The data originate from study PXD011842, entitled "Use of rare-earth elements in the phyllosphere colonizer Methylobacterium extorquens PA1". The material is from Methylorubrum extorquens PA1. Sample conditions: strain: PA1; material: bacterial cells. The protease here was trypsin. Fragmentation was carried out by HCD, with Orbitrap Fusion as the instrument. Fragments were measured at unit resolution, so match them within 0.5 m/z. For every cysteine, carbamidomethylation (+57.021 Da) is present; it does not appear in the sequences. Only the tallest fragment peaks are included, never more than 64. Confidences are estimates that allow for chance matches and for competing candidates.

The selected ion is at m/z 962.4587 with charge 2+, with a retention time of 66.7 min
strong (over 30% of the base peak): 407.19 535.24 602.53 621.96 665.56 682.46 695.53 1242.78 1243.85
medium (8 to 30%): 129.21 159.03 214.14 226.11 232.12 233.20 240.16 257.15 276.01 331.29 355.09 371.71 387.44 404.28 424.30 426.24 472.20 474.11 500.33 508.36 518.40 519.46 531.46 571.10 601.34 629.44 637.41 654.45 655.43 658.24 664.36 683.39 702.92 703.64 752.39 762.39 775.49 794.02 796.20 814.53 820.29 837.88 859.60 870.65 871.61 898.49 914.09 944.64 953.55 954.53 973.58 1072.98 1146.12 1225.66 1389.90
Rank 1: YDQQFPGDNGVTASIVGR (good)
Modifications: none
Calculated monoisotopic mass: 1922.9123 Da
Precursor mass error: -4.9 ppm
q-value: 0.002
Annotated peaks: 232.12 (y2), 331.29 (y3), 531.46 (y5), 602.53 (y6), 703.64 (y7), 859.60 (y9), 973.58 (y10), 1242.78 (y13), 621.96 (y13²⁺), 1389.90 (y14), 695.53 (y14²⁺), 407.19 (b3), 535.24 (b4), 682.46 (b5), 1225.66 (y13-NH3), 518.40 (b4-NH3), 664.36 (b5-H2O), 665.56 (b5-NH3), 762.39 (b6-NH3), 654.45 (a5), 953.55 (precursor-H2O²⁺), 683.39 (b5 13C), 1243.85 (y13 13C)